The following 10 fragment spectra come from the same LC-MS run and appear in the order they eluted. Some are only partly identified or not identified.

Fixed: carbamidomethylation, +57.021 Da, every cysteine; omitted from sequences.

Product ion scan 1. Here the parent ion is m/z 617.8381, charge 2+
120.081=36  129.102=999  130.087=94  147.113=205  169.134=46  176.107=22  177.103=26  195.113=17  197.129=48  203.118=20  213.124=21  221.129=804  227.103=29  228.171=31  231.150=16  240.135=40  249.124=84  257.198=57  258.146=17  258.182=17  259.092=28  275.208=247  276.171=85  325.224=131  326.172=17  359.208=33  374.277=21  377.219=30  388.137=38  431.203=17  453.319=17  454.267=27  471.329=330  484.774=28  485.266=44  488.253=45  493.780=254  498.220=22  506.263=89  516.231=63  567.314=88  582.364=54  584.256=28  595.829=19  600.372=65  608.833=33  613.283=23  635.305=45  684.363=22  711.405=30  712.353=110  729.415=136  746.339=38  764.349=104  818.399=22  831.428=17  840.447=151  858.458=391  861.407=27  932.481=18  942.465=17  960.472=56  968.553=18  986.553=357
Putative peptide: TFKEEEPVKK
Certainty: 99%
Annotated peaks: 120.08 [imm F]; 129.10 [y1-18]; 130.09 [y1-17]; 147.11 [y1]; 169.13 [internal PV-28]; 197.13 [internal PV]; 221.13 [a2]; 227.10 [internal EP]; 228.17 [internal VK]; 240.14 [internal KE-18]; 249.12 [b2]; 257.20 [y2-18]; 258.15 [internal KE]; 258.18 [y2-17]; 259.09 [internal EE]; 275.21 [y2]; 276.17 [internal FK]; 325.22 [internal PVK]; 326.17 [internal EPV]; 359.21 [b3-18]; 374.28 [y3]; 377.22 [b3]; 388.14 [internal EEE]; 431.20 [b7^2+]; 453.32 [y4-18]; 454.27 [internal EPVK]; 471.33 [y4]; 484.77 [y8-18^2+]; 485.27 [y8-17^2+]; 488.25 [b4-18]; 493.78 [y8^2+]; 506.26 [b4]; 516.23 [internal KEEE]; 567.31 [y9^2+]; 582.36 [y5-18]; 600.37 [y5]; 608.83 [p-18^2+]; 635.31 [b5]; 711.41 [y6-18]; 729.42 [y6]; 746.34 [b6-18]; 764.35 [b6]; 840.45 [y7-18]; 858.46 [y7]; 861.41 [b7]; 942.47 [b8-18]; 960.47 [b8]; 986.55 [y8]

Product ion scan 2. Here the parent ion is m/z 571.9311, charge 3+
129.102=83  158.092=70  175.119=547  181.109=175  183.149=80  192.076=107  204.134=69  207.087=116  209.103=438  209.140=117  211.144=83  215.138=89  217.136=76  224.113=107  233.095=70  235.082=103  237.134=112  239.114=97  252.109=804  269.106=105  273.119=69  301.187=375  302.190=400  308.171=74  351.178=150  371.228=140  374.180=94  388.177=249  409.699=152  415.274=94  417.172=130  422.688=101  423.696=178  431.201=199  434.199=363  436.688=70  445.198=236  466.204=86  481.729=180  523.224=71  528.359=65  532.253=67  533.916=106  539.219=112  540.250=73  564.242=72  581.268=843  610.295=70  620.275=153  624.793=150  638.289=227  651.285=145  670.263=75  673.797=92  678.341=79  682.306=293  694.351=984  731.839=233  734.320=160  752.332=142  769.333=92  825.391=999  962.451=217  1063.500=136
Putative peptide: [+43.0058]-AHVDGQTHMLFGSDR
Certainty: 99%
Annotated peaks: 158.09 [y1-17]; 175.12 [y1]; 209.14 [internal HV-28]; 224.11 [a2]; 237.13 [internal HV]; 239.11 [internal TH]; 252.11 [b2]; 269.11 [internal HM]; 273.12 [y2-17]; 351.18 [b3]; 417.17 [y4-17]; 434.20 [y4]; 436.69 [b8-17^2+]; 445.20 [b8^2+]; 466.20 [b4]; 481.73 [y8^2+]; 523.22 [b5]; 532.25 [y9^2+]; 533.92 [y14^3+]; 564.24 [y5-17]; 581.27 [y5]; 624.79 [y11^2+]; 651.29 [b6]; 673.80 [y12-17^2+]; 682.31 [y12^2+]; 694.35 [y6]; 731.84 [y13^2+]; 734.32 [b7-18]; 752.33 [b7]; 825.39 [y7]; 962.45 [y8]; 1063.50 [y9]

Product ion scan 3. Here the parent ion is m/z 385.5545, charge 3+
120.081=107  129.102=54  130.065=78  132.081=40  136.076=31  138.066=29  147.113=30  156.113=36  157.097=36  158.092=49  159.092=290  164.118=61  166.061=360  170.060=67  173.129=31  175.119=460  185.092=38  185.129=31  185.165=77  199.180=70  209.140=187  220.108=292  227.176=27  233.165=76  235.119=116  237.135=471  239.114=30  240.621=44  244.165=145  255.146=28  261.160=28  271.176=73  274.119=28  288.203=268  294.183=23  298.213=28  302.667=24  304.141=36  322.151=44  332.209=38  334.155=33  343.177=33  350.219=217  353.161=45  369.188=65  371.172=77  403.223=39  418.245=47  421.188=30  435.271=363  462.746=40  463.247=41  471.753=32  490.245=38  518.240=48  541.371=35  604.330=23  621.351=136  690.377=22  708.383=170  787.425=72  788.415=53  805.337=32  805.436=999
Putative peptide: IVHPSWFIR
Certainty: 99%
Annotated peaks: 120.08 [imm F]; 157.10 [internal PS-28]; 158.09 [y1-17]; 159.09 [imm W]; 175.12 [y1]; 185.09 [internal PS]; 185.17 [a2]; 209.14 [internal VH-28]; 233.17 [internal FI-28]; 235.12 [internal HP]; 237.14 [internal VH]; 261.16 [internal FI]; 271.18 [y2-17]; 274.12 [internal SW]; 288.20 [y2]; 302.67 [y4-17^2+]; 304.14 [internal HPS-18]; 322.15 [internal HPS]; 332.21 [b3-18]; 334.16 [internal WF]; 350.22 [b3]; 353.16 [internal PSW-18]; 371.17 [internal PSW]; 403.22 [y6^2+]; 418.25 [y3-17]; 421.19 [internal SWF]; 435.27 [y3]; 462.75 [y7-18^2+]; 463.25 [y7-18^2+ iso1]; 471.75 [y7^2+]; 518.24 [internal PSWF]; 604.33 [y4-17]; 621.35 [y4]; 690.38 [y5-18]; 708.38 [y5]; 787.43 [y6-18]; 788.42 [y6-17]; 805.44 [y6]

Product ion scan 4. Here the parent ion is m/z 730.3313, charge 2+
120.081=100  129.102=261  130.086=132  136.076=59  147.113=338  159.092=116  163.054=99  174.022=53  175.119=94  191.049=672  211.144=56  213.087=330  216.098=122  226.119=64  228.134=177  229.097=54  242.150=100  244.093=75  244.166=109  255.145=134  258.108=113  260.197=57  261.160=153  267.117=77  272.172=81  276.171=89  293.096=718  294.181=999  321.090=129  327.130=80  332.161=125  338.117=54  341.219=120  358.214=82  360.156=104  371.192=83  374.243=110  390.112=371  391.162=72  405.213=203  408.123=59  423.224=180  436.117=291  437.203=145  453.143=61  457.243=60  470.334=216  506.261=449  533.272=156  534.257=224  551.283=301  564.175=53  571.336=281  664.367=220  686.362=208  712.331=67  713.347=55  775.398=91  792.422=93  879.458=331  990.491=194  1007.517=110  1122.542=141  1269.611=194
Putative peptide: [+43.0058]-M[+15.9949]FDQSQIQEFK
Certainty: 99%
Annotated peaks: 120.08 [imm F]; 129.10 [y1-18]; 130.09 [y1-17]; 147.11 [y1]; 163.05 [a1]; 191.05 [b1]; 216.10 [internal QS]; 242.15 [internal QI]; 244.09 [internal DQ]; 258.11 [internal QE]; 276.17 [y2-18]; 294.18 [y2]; 338.12 [b2]; 371.19 [internal IQE]; 391.16 [internal FDQ]; 405.21 [y3-18]; 423.22 [y3]; 453.14 [b3]; 457.24 [internal QSQI]; 533.27 [y4-18]; 534.26 [y4-17]; 551.28 [y4]; 564.18 [b4-17]; 664.37 [y5]; 775.40 [y6-17]; 792.42 [y6]; 879.46 [y7]; 990.49 [y8-17]; 1007.52 [y8]; 1122.54 [y9]; 1269.61 [y10]

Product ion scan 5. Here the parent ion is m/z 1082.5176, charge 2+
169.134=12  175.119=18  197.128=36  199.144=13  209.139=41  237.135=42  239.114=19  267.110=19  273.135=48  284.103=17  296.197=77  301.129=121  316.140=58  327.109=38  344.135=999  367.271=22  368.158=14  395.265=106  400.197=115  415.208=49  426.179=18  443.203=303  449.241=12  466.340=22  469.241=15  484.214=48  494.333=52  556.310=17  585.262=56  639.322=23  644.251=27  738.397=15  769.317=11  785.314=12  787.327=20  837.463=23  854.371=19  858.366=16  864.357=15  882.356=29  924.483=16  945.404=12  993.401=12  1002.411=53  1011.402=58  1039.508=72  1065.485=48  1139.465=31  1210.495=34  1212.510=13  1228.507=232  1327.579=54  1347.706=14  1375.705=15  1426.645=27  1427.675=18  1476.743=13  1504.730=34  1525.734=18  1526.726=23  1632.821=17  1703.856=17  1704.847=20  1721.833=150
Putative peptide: [+43.0058]-YHVPVVVVPEGSASDTHEQA
Certainty: 99%
Annotated peaks: 169.13 [internal VP-28]; 197.13 [internal VP]; 199.14 [internal VV]; 209.14 [internal HV-28]; 237.14 [internal HV]; 239.11 [internal TH]; 267.11 [internal HE]; 296.20 [internal VPV]; 316.14 [a2]; 344.14 [b2]; 368.16 [internal THE]; 395.27 [internal VPVV]; 415.21 [a3]; 443.20 [b3]; 484.21 [y4]; 494.33 [internal PVVVV]; 585.26 [y5]; 639.32 [b5]; 738.40 [b6]; 769.32 [y7-18]; 787.33 [y7]; 837.46 [b7]; 858.37 [y8]; 1002.41 [y10]; 1210.50 [y12-18]; 1228.51 [y12]; 1327.58 [y13]; 1426.65 [y14]; 1721.83 [y17]

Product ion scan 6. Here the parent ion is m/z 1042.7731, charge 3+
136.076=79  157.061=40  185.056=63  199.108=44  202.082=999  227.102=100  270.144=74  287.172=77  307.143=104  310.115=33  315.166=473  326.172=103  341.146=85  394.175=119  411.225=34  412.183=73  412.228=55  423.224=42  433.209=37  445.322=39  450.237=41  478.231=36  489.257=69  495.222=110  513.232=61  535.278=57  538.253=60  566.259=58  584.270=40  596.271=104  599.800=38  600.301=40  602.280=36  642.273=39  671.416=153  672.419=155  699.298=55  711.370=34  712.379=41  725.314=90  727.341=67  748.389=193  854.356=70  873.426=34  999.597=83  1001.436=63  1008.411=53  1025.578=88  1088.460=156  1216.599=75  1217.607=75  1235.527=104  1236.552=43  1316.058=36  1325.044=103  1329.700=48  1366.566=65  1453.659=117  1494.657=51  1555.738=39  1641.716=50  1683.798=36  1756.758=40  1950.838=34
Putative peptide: SNIYPENATAN[+0.9840]GHDFQMFSFEETTSCK
Certainty: 80%
Close rivals: SNIYPEN[+0.9840]ATANGHDFQMFSFEETTSCK [15%]; SNIYPENATANGHDFQ[+0.9840]MFSFEETTSCK [5%]
Annotated peaks for the leading candidate: 136.08 [imm Y]; 185.06 [b2-17]; 199.11 [internal PE-28]; 202.08 [b2]; 227.10 [internal PE]; 287.17 [a3]; 307.14 [y2]; 310.12 [internal N[+0.9840]GH]; 315.17 [b3]; 341.15 [internal PEN]; 394.18 [y3]; 412.18 [internal PENA]; 450.24 [a4]; 478.23 [b4]; 495.22 [y4]; 513.23 [internal PENAT]; 584.27 [internal PENATA]; 596.27 [y5]; 725.31 [y6]; 854.36 [y7]; 1088.46 [y9]; 1235.53 [y10]; 1325.04 [y23^2+]; 1366.57 [y11]

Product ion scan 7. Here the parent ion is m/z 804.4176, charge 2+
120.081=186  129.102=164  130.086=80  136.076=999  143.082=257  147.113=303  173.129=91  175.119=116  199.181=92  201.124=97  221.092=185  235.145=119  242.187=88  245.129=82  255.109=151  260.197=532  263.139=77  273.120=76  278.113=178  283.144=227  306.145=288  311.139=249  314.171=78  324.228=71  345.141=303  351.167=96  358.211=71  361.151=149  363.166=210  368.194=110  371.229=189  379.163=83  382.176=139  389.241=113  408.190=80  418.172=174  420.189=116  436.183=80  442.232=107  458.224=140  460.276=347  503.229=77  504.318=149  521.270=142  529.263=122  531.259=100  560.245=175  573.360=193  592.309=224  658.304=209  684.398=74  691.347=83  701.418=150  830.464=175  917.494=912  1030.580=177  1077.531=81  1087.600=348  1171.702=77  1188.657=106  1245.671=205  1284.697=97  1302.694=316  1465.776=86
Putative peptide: [+43.0058]-VYGGTGISEQIAELK
Certainty: 99%
Annotated peaks: 129.10 [y1-18]; 130.09 [y1-17]; 136.08 [imm Y]; 143.08 [b1]; 147.11 [y1]; 173.13 [internal IS-28]; 201.12 [internal IS]; 221.09 [internal YG]; 242.19 [y2-18]; 260.20 [y2]; 273.12 [internal GGTG]; 278.11 [internal YGG]; 306.15 [b2]; 314.17 [internal IAE]; 345.14 [internal SEQ]; 363.17 [b3]; 371.23 [y3-18]; 379.16 [internal YGGT]; 389.24 [y3]; 420.19 [b4]; 442.23 [internal EQIA]; 458.22 [internal ISEQ]; 460.28 [y4]; 503.23 [b5-18]; 560.25 [b6-18]; 573.36 [y5]; 684.40 [y6-17]; 691.35 [b7]; 701.42 [y6]; 830.46 [y7]; 917.49 [y8]; 1030.58 [y9]; 1087.60 [y10]; 1188.66 [y11]; 1245.67 [y12]; 1284.70 [y13-18]; 1302.69 [y13]

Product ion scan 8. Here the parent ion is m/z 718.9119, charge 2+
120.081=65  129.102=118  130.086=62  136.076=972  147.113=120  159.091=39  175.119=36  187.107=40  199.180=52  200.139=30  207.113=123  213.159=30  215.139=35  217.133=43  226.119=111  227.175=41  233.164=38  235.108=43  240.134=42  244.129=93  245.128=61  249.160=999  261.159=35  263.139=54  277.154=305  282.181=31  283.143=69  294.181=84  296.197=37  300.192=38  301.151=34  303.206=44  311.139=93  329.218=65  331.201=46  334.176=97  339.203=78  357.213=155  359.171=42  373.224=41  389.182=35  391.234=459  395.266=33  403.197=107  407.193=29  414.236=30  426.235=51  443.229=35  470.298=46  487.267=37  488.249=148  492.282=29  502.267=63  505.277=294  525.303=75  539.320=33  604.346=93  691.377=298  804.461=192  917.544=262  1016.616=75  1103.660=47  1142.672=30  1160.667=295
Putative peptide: YIGSVLISVNPFK
Certainty: 99%
Annotated peaks: 120.08 [imm F]; 129.10 [y1-18]; 130.09 [y1-17]; 136.08 [imm Y]; 147.11 [y1]; 187.11 [internal SV]; 199.18 [internal LI-28]; 213.16 [internal VL]; 217.13 [internal PF-28]; 226.12 [internal GSV-18]; 227.18 [internal LI]; 244.13 [internal GSV]; 245.13 [internal PF]; 249.16 [a2]; 277.15 [b2]; 282.18 [internal SVL-18]; 294.18 [y2]; 300.19 [internal SVL]; 301.15 [internal SVN]; 334.18 [b3]; 357.21 [internal IGSV]; 359.17 [internal NPF]; 373.22 [y3-18]; 391.23 [y3]; 403.20 [b4-18]; 414.24 [internal ISVN]; 487.27 [y4-18]; 488.25 [y4-17]; 502.27 [b5-18]; 505.28 [y4]; 604.35 [y5]; 691.38 [y6]; 804.46 [y7]; 917.54 [y8]; 1016.62 [y9]; 1160.67 [y11]

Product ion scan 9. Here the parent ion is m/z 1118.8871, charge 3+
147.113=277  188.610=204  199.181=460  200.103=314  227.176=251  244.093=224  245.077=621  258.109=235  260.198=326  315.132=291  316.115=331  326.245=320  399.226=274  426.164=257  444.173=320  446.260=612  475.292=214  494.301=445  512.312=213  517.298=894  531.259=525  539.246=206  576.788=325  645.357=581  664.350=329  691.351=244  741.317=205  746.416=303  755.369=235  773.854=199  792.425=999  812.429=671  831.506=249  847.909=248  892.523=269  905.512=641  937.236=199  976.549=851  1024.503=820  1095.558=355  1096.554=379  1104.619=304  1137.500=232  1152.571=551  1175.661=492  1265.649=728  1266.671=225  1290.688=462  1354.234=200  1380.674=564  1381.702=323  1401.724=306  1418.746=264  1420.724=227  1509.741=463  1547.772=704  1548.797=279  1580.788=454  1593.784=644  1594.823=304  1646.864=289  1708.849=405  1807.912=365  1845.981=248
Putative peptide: LLQAN[+0.9840]RDPDAGIDEAQVEQDAQALFQAGELK
Certainty: 60%
Close rivals: LLQ[+0.9840]ANRDPDAGIDEAQVEQDAQALFQAGELK [40%]
Annotated peaks for the leading candidate: 147.11 [y1]; 199.18 [a2]; 200.10 [internal QA]; 227.18 [b2]; 244.09 [internal QD]; 245.08 [internal DE]; 258.11 [internal EQ]; 260.20 [y2]; 315.13 [internal QAN[+0.9840]]; 316.12 [internal DEA]; 444.17 [internal DEAQ]; 446.26 [y4]; 517.30 [y5]; 576.79 [b11^2+]; 645.36 [y6]; 755.37 [b14^2+]; 792.43 [y7]; 812.43 [b7]; 905.51 [y8]; 976.55 [y9]; 1024.50 [b9]; 1095.56 [b10]; 1096.55 [b10 iso1]; 1104.62 [y10]; 1152.57 [b11]; 1175.66 [y11]; 1265.65 [b12]; 1290.69 [y12]; 1380.67 [b13]; 1401.72 [y13-17]; 1418.75 [y13]; 1509.74 [b14]; 1547.77 [y14]; 1646.86 [y15]; 1807.91 [b17]

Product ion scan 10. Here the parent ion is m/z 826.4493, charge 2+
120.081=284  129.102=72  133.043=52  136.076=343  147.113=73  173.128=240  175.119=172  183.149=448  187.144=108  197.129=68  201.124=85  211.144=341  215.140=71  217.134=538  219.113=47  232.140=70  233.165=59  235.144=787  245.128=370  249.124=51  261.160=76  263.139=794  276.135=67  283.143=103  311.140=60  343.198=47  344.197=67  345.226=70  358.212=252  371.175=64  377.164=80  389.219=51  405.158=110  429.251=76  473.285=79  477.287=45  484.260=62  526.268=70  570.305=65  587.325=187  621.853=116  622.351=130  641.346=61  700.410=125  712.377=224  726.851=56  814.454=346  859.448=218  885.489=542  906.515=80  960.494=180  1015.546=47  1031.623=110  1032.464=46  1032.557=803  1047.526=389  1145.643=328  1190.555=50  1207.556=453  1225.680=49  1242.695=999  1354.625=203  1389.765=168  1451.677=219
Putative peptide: VYFPLFANLNQLGR
Certainty: 99%
Annotated peaks: 120.08 [imm F]; 136.08 [imm Y]; 175.12 [y1]; 183.15 [internal PL-28]; 211.14 [internal PL]; 219.11 [internal FA]; 232.14 [y2]; 233.17 [internal LF-28]; 235.14 [a2]; 245.13 [b2-18]; 261.16 [internal LF]; 263.14 [b2]; 283.14 [internal YF-28]; 311.14 [internal YF]; 345.23 [y3]; 358.21 [internal FPL]; 429.25 [internal PLFA]; 473.29 [y4]; 570.31 [y5-17]; 587.33 [y5]; 621.85 [y11^2+]; 622.35 [y11^2+ iso1]; 700.41 [y6]; 814.45 [y7]; 885.49 [y8]; 1032.56 [y9]; 1145.64 [y10]; 1225.68 [y11-17]; 1242.70 [y11]; 1389.77 [y12]

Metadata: The sample under study is from Homo sapiens. Experimental condition: clinical group: histologically normal; time: adult; material: monocytes; extract: basic reversed-phase peptide fractionation; method: basic reversed-phase fractionation, LTQ Orbitrap Elite; fraction: 07. Fragmentation: HCD.